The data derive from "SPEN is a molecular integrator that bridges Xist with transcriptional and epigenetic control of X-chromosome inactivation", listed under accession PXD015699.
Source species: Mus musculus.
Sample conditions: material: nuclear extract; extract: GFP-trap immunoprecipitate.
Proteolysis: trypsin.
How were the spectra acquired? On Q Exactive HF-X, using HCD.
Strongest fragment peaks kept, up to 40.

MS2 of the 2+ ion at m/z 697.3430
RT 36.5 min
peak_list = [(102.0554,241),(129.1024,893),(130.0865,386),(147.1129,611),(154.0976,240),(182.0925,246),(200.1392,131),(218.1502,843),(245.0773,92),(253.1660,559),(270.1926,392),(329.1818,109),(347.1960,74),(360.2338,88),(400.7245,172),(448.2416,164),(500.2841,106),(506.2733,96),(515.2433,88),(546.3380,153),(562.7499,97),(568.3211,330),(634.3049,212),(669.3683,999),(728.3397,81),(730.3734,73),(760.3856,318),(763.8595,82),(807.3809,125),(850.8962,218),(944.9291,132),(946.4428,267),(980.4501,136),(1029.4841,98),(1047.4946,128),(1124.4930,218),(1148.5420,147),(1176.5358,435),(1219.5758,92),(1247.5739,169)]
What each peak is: 102.0554 imm. E; 129.1024 y1-H2O; 130.0865 y1-NH3; 147.1129 y1; 200.1392 y2-H2O; 218.1502 y2; 253.1660 b2-NH3; 270.1926 b2; 329.1818 y3-H2O; 347.1960 y3; 448.2416 y4; 515.2433 b9-H2O^2; 562.7499 y10^2; 634.3049 y6; 760.3856 b6; 946.4428 b8; 1029.4841 b9-H2O; 1047.4946 b9; 1124.4930 y10; 1148.5420 a10; 1176.5358 b10; 1219.5758 a11; 1247.5739 b11
Putative peptide: LRPFMDGETEAK (99%)
Elemental formula: C60H96N16O20S; Monoisotopic mass: 1392.6708 Da; Mass error: +0.5 ppm; Source protein: Kinesin-like protein KIF22 (Kif22, Q3V300); Residues the ladder does not order: L1-R2, P3-D6, G7-E8